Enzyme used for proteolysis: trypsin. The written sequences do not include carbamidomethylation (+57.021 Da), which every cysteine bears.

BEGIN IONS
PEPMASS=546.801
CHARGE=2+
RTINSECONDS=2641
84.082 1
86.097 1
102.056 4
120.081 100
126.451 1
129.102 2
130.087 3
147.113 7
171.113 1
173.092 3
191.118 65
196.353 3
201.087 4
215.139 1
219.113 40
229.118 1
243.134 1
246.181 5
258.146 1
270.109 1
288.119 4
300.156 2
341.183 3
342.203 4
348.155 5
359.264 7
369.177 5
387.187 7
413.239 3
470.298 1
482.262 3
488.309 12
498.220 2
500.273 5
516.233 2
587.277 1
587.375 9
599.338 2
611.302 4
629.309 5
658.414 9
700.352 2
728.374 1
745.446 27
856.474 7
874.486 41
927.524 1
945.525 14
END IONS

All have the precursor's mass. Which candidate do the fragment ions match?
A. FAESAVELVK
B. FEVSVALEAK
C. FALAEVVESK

Candidate A: FAESAVELVK. Per candidate, the matched b and y ions number 11 for A, 2 for B and 4 for C.

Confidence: 99%
Fragment assignments: 147.113 y1+, 246.181 y2+, 359.264 y3+, 488.309 y4+, 587.375 y5+, 658.414 y6+, 745.446 y7+, 874.486 y8+, 945.525 y9+, 219.113 b2+, 348.155 b3+, 129.102 y1-H2O+, 130.087 y1-NH3+, 470.298 y4-H2O+, 856.474 y8-H2O+, 587.277 b6-H2O+, 191.118 a2+, 171.113 internal-AV, 173.092 internal-AE-CO, 201.087 internal-AE, 215.139 internal-EL-CO, 229.118 internal-VE, 243.134 internal-EL, 258.146 internal-SAV, 270.109 internal-AES-H2O, 288.119 internal-AES, 300.156 internal-AVE, 342.203 internal-VEL, 387.187 internal-ESAV, 413.239 internal-AVEL, 84.082 K-NH3 immonium, 86.097 L/I immonium, 102.056 E immonium, 120.081 F immonium